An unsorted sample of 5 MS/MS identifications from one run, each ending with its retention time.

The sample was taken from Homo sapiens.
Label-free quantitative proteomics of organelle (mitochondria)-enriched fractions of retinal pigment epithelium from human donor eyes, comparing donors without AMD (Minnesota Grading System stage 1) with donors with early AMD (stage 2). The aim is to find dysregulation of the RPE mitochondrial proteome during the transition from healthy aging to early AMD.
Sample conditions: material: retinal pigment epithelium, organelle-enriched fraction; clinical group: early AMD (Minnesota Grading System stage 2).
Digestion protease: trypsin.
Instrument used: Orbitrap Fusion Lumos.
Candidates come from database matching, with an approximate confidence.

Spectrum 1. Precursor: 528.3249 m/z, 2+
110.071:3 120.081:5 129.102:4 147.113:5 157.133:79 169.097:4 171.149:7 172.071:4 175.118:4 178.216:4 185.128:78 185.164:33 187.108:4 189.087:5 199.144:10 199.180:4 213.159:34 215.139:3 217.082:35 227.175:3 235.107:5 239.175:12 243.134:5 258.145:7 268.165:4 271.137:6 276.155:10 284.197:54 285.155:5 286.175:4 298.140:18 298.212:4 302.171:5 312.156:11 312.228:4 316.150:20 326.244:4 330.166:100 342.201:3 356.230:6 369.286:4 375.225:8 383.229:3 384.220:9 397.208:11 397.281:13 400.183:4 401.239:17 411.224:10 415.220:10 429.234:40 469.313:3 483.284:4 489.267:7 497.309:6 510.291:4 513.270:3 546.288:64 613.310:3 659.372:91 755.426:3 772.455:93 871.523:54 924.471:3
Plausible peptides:
1) ALVLIGNVEK, probability 99%
Labelled peaks:
129.102,y1-H2O
147.113,y1
157.133,a2
172.071,internal GN
185.128,b2
185.164,internal LV-CO
199.180,internal LI-CO
213.159,internal LV
227.175,internal LI
258.145,y2-H2O
276.155,y2
284.197,b3
285.155,internal IGN
326.244,internal LVL
369.286,a4
375.225,y3
397.281,b4
400.183,internal GNVE
489.267,y4
546.288,y5
659.372,y6
755.426,y7-NH3
772.455,y7
871.523,y8
RT (min): 68.9

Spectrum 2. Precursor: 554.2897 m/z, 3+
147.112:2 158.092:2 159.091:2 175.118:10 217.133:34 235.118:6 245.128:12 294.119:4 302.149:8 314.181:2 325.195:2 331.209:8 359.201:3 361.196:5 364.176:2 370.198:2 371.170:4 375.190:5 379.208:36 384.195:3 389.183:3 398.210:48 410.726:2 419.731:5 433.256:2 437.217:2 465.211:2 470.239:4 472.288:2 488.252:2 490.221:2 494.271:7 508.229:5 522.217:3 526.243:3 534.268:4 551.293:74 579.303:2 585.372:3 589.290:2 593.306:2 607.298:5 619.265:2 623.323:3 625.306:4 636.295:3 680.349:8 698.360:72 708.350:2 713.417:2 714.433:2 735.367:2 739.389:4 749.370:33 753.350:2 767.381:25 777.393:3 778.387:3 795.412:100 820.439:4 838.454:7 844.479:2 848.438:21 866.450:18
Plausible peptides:
1) IQHPFGSVPFGYGVR, probability 99%
Labelled peaks:
158.092,y1-NH3
175.118,y1
217.133,internal PF-CO
235.118,internal HP
245.128,internal PF
302.149,internal PFG
314.181,y3-NH3
331.209,y3
361.196,b3-H2O
375.190,b7-H2O²⁺
379.208,b3
384.195,b7²⁺
389.183,internal PFGS
398.210,y7²⁺
465.211,internal PFGY
488.252,internal PFGSV
494.271,y4
534.268,y5-NH3
551.293,y5
593.306,y11²⁺
623.323,b5
680.349,b6
698.360,y6
735.367,b14-NH3²⁺
739.389,a7
749.370,b7-H2O
767.381,b7
778.387,y7-NH3
795.412,y7
838.454,a8
848.438,b8-H2O
866.450,b8
RT (min): 73.7

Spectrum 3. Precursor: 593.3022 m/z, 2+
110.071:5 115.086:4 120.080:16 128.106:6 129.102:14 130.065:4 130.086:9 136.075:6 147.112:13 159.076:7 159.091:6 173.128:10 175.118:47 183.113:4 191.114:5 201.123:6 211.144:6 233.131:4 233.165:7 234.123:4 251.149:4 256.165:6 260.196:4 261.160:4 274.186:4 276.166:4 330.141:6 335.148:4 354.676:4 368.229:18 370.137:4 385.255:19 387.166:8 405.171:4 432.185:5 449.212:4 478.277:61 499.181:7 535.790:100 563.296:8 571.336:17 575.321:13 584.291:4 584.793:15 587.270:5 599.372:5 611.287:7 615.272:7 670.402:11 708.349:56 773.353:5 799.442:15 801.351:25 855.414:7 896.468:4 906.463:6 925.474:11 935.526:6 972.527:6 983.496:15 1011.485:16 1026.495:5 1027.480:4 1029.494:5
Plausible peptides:
1) DDREVWPLR, probability 99%
Labelled peaks:
159.091,Imm-W
175.118,y1
211.144,internal PL
368.229,y3-NH3
370.137,b3-NH3
385.255,y3
387.166,b3
478.277,y7²⁺
499.181,b4-NH3
535.790,y8²⁺
571.336,y4
584.793,precursor-NH3²⁺
615.272,b5
670.402,y5
773.353,a6
799.442,y6
801.351,b6
983.496,a8
1011.485,b8
RT (min): 56.7

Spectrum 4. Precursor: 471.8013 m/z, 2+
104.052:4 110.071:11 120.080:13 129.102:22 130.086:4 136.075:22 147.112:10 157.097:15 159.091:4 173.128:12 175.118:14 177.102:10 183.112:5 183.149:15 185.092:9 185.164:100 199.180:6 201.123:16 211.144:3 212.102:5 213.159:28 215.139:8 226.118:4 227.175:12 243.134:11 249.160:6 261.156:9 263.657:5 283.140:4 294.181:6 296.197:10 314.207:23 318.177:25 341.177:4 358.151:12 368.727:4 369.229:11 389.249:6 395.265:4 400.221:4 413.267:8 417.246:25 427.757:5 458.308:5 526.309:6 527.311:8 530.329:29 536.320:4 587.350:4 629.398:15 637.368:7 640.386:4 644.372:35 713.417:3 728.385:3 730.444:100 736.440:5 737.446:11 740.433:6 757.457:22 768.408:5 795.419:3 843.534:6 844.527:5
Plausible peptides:
1) VITVLVGNK, probability 99%
Labelled peaks:
129.102,y1-H2O
130.086,y1-NH3
147.112,y1
157.097,internal VG
173.128,internal TV-CO
183.112,internal TV-H2O
185.164,a2
201.123,internal TV
213.159,b2
215.139,internal IT
261.156,y2
296.197,b3-H2O
314.207,b3
318.177,y3
395.265,b4-H2O
400.221,y4-NH3
413.267,y8-H2O²⁺
417.246,y4
530.329,y5
629.398,y6
713.417,y7-NH3
730.444,y7
843.534,y8
Likely co-fragmented peptide: SPLGEVAIR, 2+, precursor 471.27. Ions: y1 175.118, b2 185.092, y4 458.308, y5 587.350, y6 644.372, y7 757.457
RT (min): 50.3

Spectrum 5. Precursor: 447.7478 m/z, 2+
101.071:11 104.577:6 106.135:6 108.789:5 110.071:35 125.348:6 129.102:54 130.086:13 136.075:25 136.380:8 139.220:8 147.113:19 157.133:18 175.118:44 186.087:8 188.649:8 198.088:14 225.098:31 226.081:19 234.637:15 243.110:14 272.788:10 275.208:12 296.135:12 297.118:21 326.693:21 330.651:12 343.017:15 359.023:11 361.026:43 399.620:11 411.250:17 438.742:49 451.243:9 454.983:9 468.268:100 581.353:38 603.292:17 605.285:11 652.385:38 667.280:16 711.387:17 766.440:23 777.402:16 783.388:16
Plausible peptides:
1) QNALGHVR, probability 99%
Labelled peaks:
101.071,a1
110.071,Imm-H
175.118,y1
186.087,internal NA
225.098,b2-H2O
226.081,b2-NH3
234.637,y4²⁺
243.110,b2
296.135,b3-H2O
297.118,b3-NH3
326.693,y6²⁺
411.250,y3
438.742,precursor-H2O²⁺
451.243,y4-NH3
468.268,y4
581.353,y5
603.292,b6-H2O
652.385,y6
766.440,y7
RT (min): 22.6